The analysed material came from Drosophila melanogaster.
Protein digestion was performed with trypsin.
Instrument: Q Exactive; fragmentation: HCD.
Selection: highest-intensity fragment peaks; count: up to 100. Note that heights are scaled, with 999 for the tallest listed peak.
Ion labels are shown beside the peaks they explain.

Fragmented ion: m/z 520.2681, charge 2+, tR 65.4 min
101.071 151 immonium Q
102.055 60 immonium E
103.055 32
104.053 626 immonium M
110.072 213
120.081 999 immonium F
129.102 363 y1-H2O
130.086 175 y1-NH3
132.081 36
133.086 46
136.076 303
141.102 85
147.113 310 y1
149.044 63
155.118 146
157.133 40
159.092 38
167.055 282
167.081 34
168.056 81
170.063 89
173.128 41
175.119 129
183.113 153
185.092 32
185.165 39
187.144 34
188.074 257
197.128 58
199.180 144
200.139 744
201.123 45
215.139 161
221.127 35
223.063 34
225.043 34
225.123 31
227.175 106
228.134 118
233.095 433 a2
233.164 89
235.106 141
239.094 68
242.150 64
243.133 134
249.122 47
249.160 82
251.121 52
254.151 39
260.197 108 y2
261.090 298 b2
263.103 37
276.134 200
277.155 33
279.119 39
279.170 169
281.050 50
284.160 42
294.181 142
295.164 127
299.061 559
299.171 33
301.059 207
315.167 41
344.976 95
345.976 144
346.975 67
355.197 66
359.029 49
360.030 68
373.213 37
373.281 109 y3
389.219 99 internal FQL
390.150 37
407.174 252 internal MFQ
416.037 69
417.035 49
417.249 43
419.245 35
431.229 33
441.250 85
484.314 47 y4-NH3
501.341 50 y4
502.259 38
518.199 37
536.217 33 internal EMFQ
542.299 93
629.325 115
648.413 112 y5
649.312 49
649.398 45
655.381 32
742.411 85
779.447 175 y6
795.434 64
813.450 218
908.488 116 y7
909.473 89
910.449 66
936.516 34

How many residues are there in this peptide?
8 residues long.

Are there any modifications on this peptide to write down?
Nope.

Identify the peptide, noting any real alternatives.
1) MEMFQLIK - 99%

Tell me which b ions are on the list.
b2.